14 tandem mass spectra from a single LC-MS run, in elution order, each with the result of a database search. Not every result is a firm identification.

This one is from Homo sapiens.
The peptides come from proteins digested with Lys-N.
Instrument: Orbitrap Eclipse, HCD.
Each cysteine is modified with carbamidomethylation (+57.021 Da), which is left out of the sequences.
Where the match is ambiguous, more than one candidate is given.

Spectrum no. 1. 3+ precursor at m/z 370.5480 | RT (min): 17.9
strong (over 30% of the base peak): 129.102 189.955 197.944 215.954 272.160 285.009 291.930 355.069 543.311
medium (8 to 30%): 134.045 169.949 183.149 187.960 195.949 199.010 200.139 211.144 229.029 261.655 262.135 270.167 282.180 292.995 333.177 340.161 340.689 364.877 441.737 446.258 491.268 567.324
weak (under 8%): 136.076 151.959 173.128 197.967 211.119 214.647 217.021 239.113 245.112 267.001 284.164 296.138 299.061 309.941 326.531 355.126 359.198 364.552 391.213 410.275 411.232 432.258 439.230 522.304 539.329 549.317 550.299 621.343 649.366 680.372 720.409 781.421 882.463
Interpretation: KVTTHPLAKD, secure, 99%
Calculated mass: 1108.6241 Da; Precursor mass error: -1.7 ppm; Bonds covered: 9 of 9; Source protein: Parkinson disease protein 7 (PARK7, Q99497); Order not fixed by the main ion series: none
Fragment annotation: y1 134.045; y2 262.135; y3 333.177; y4 446.258; y5 543.311; y5++ 272.160; y6 680.372; y6++ 340.689; y7 781.421; y7++ 391.213; y8 882.463; y8++ 441.737; y9++ 491.268; b5 567.324; b5++ 284.164; y2-NH3 245.112; b2-NH3 211.144; b5-H2O 549.317; b5-NH3 550.299; a5 539.329; precursor-NH3+++ 364.877; int PLA 282.180; int TTH 340.161; int PLAK 410.275; int VTTH 439.230

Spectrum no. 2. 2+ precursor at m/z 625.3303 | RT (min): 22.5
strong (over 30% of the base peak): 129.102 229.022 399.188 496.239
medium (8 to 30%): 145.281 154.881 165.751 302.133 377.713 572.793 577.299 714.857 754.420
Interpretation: KIQQQQPPPGE, probable, 90%
Calculated mass: 1248.6463 Da; Precursor mass error: -0.2 ppm; Bonds covered: 3 of 10; Source protein: Valine--tRNA ligase (VARS1, P26640); Order not fixed by the main ion series: K1-Q6, P9-E11
Fragment annotation: y3 302.133; y4 399.188; y5 496.239; b6 754.420; b6++ 377.713

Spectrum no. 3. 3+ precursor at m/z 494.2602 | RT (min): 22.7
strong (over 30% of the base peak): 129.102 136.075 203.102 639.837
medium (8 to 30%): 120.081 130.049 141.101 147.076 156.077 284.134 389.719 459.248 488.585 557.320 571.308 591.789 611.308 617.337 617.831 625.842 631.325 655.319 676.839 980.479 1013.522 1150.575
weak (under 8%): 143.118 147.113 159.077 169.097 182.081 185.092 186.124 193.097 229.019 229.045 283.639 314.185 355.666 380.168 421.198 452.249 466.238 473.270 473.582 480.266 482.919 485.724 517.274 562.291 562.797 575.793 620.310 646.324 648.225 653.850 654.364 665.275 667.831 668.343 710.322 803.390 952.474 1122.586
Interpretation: KGLGACTSRPIHPS, probable, 90%
Calculated mass: 1479.7616 Da; Precursor mass error: -1.9 ppm; Bonds covered: 6 of 13; Source protein: NIF3-like protein 1 (NIF3L1, Q9GZT8); Order not fixed by the main ion series: G4-R9, P10-I11, P13-S14
Fragment annotation: y2 203.102; y11++ 591.789; y13++ 676.839; b2 186.124; b9++ 466.238; b11++ 571.308; b12++ 639.837; y2-H2O 185.092; y13-H2O++ 667.831; b2-NH3 169.097; b3-H2O++ 141.101; b11-NH3++ 562.797; b12-NH3++ 631.325; precursor-NH3+++ 488.585

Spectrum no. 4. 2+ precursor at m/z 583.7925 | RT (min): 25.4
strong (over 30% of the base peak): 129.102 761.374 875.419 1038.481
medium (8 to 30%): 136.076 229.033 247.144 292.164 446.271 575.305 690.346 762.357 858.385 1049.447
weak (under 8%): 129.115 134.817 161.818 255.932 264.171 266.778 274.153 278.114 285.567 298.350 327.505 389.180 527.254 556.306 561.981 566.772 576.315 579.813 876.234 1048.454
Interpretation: KYNADEARSL, secure, 99%
Calculated mass: 1165.5728 Da; Precursor mass error: -2.0 ppm; Bonds covered: 6 of 9; Order not fixed by the main ion series: A7-L10
Fragment annotation: y4 446.271; y5 575.305; y6 690.346; y7 761.374; y8 875.419; y9 1038.481; b2 292.164; y8-NH3 858.385; b2-H2O 274.153; b3-NH3 389.180; a2 264.171; int YN 278.114; imm. R 129.115; imm. Y 136.076

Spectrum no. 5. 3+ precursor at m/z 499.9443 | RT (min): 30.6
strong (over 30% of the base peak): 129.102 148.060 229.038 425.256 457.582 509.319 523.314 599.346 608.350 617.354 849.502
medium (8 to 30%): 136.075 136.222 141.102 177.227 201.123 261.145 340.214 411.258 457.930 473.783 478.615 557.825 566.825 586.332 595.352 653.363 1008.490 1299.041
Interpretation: KNLSRIHPVSTM[+15.9949]V, probable, 90%
Calculated mass: 1496.8133 Da; Precursor mass error: -1.5 ppm; Bonds covered: 5 of 12; Source protein: L-lactate dehydrogenase B chain (LDHB, P07195); Order not fixed by the main ion series: K1-H7, M12-V13
Fragment annotation: b7 849.502; b7++ 425.256; b8++ 473.783; b9++ 523.314; b10++ 566.825; b11++ 617.354; y2-CH4SO 201.123; b10-H2O++ 557.825; b11-H2O++ 608.350

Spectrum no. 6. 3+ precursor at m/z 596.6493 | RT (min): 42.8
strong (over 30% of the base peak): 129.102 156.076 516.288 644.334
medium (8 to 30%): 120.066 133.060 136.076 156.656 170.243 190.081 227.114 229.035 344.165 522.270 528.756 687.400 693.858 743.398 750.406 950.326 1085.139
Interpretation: KRVKDSDDVPM[+15.9949]VLVGN, probable, 90%
Calculated mass: 1786.9247 Da; Precursor mass error: +0.7 ppm; Bonds covered: 6 of 15; Order not fixed by the main ion series: K1-V9, P10-M11
Fragment annotation: y1 133.060; y2 190.081; b9++ 522.270; b11++ 644.334; b12++ 693.858; b13++ 750.406; int VPM[+15.9949] 344.165

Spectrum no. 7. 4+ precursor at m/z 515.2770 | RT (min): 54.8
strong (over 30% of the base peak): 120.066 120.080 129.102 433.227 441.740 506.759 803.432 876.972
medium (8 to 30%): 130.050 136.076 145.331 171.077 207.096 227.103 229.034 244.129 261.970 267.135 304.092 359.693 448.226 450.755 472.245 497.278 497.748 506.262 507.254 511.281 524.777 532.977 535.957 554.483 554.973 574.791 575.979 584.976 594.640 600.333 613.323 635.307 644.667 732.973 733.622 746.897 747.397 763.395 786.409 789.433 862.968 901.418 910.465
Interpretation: KEDVGPGKAVPREELFVTS, probable, 90%
Calculated mass: 2057.0793 Da; Precursor mass error: -0.2 ppm; Bonds covered: 6 of 18; Source protein: Aldo-keto reductase family 1 member A1 (AKR1A1, P14550); Order not fixed by the main ion series: K1-V4, G5-A9, V10-E14, T18-S19
Fragment annotation: y2 207.096; b4 472.245; b9++ 441.740; b14++ 746.897; b15++ 803.432; b15+++ 535.957; b16++ 876.972; b16+++ 584.976; b9-NH3++ 433.227; imm. F 120.080; b14++ M+1 747.397

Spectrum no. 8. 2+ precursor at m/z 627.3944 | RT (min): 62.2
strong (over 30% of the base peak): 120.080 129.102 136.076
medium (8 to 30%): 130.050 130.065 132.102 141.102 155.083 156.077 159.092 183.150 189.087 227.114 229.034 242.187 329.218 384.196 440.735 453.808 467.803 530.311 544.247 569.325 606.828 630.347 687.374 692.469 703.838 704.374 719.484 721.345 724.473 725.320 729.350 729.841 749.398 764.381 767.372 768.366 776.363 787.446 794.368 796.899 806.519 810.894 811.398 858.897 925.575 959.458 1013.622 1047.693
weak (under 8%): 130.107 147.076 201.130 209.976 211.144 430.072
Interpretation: KLSPGKLPILST, probable, 90%
Calculated mass: 1252.7755 Da; Precursor mass error: -1.0 ppm; Bonds covered: 5 of 11; Source protein: Isoform 3 of Microtubule-associated protein 4 (MAP4, P27816-3); Order not fixed by the main ion series: K1-L2, P4-L7, P8-I9, S11-T12
Fragment annotation: y9 925.575; b2 242.187; b3 329.218; b7 724.473; b9++ 467.803; b10 1047.693; y2-H2O 189.087

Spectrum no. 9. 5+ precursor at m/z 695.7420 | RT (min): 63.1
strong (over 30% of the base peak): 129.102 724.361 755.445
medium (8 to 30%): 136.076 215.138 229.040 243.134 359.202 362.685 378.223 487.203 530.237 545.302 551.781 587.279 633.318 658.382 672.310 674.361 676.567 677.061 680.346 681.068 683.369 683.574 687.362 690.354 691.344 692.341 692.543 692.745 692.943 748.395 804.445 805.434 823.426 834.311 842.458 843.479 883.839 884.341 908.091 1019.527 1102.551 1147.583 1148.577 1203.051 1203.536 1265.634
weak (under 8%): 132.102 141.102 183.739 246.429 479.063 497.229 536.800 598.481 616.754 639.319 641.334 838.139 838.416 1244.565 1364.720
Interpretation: KLNRDDDSDLYSPRYSFSEDTKSPLSVPRS, uncertain, 60%
Fragment annotation: y3 359.202; y5 545.302; y6 658.382; y7 755.445; y7++ 378.223; y8 842.458; b9++ 530.237; b14++ 838.416; b6-H2O 724.361; b6-H2O++ 362.685; b21-NH3++ 1244.565; precursor-NH3^5 692.341; imm. Y 136.076; precursor-NH3^5 M+1 692.543; precursor-NH3^5 M+2 692.745; precursor-NH3^5 M+3 692.943

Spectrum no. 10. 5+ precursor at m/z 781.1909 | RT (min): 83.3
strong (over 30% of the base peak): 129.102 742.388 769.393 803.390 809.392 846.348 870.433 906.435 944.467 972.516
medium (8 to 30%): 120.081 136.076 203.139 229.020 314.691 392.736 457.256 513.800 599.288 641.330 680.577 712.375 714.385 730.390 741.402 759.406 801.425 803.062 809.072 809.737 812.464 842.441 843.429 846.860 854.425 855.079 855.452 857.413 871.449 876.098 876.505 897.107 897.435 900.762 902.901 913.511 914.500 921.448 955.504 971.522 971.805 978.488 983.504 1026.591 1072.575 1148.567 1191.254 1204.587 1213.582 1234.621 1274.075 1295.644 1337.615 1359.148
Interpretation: KKDNVAGVTLPVFEHYHEGTDSYELTGLARGGEQLA, probable, 90%
Calculated mass: 3900.9282 Da; Precursor mass error: -2.6 ppm; Bonds covered: 13 of 35; Source protein: V-type proton ATPase subunit D (ATP6V1D, Q9Y5K8); Order not fixed by the main ion series: D3-V8, P11-S22, Y23-E24, R30-E33, L35-A36
Fragment annotation: y2 203.139; y7 730.390; y8 801.425; y9 914.500; y10 971.522; y11 1072.575; b2++ 129.102; b8 812.464; b9 913.511; b9++ 457.256; b10 1026.591; b10++ 513.800; b22+++ 809.072; b24++ 1359.148; b24+++ 906.435; b33+++ 1191.254; y7-H2O 712.375; b14-NH3++ 741.402; b22-NH3++ 1204.587; imm. F 120.081; imm. Y 136.076

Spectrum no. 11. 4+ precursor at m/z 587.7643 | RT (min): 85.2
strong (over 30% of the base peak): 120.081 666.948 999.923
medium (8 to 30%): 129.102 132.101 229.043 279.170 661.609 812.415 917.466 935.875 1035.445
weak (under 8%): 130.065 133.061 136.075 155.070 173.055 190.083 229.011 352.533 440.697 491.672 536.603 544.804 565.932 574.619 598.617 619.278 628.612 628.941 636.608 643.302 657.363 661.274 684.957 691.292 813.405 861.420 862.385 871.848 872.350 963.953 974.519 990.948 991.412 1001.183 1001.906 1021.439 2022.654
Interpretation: KQSRDCFGCLREWCDAFL, probable, 90%
Calculated mass: 2347.0296 Da; Precursor mass error: -0.7 ppm; Bonds covered: 5 of 17; Source protein: Barrier-to-autointegration factor (BANF1, O75531); Order not fixed by the main ion series: K1-W13
Fragment annotation: y1 132.101; y2 279.170; b13++ 862.385; b14+++ 628.612; b15++ 999.923; b15+++ 666.948; b16++ 1035.445; b2-H2O++ 120.081; b15-NH3++ 991.412; b14+++ M+1 628.941

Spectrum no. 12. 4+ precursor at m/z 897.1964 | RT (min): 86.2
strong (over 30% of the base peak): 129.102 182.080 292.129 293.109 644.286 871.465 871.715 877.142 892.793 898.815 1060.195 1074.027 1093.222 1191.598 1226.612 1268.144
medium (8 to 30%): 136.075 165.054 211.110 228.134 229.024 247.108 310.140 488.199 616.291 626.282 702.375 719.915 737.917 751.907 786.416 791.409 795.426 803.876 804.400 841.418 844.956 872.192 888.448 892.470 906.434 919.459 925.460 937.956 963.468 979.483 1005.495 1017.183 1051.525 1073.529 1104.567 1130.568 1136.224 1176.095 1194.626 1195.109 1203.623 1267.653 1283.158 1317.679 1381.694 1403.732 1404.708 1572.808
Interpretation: KEDDGVPVICQVEHPAVTGNLQTQRYLEVQY, uncertain, 60%
Fragment annotation: y1 182.080; y2 310.140; b4 488.199; b6 644.286; b14++ 803.876; b20++ 1073.529; y2-H2O 292.129; y2-NH3 293.109; b6-H2O 626.282; a6 616.291; imm. Y 136.075

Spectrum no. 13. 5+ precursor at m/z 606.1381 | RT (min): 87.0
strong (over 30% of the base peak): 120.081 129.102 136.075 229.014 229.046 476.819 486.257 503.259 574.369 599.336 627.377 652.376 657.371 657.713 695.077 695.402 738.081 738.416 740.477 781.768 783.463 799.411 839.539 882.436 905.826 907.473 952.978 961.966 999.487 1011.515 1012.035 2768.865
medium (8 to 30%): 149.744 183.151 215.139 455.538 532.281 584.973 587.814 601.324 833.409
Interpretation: KKGDVVIVLTGWRPGSGFTNTM[+15.9949]RVVPVP, probable, 90%
Calculated mass: 3025.6535 Da; Precursor mass error: +0.2 ppm; Bonds covered: 7 of 27; Source protein: Pyruvate kinase PKM (PKM, P14618); Order not fixed by the main ion series: G3-V6, T10-V25, V27-P28
Fragment annotation: y2 215.139; b2++ 129.102; b6 627.377; b7 740.477; b8 839.539; b9++ 476.819; b25+++ 905.826; y9-NH3 1011.515; imm. F 120.081

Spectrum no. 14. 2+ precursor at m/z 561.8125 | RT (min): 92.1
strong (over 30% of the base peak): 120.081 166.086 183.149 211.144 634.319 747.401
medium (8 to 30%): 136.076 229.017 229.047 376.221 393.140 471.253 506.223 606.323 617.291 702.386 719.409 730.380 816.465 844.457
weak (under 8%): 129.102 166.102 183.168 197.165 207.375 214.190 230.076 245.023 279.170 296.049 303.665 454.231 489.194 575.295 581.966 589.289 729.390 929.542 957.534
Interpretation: KIDNYIPIF, secure, 99%
Calculated mass: 1121.6121 Da; Precursor mass error: -1.5 ppm; Bonds covered: 5 of 8; Source protein: V-type proton ATPase subunit d 1 (ATP6V0D1, P61421); Order not fixed by the main ion series: K1-N4
Fragment annotation: y1 166.086; y2 279.170; y3 376.221; b4 471.253; b5 634.319; b6 747.401; b7 844.457; b8 957.534; b4-NH3 454.231; b5-NH3 617.291; b6-H2O 729.390; b6-NH3 730.380; a2 214.190; a5 606.323; a6 719.409; a7 816.465; a8 929.542; int IP-CO 183.149; int IP 211.144; int DN 230.076; int DNY 393.140; int IDNY 506.223; imm. F 120.081; imm. Y 136.076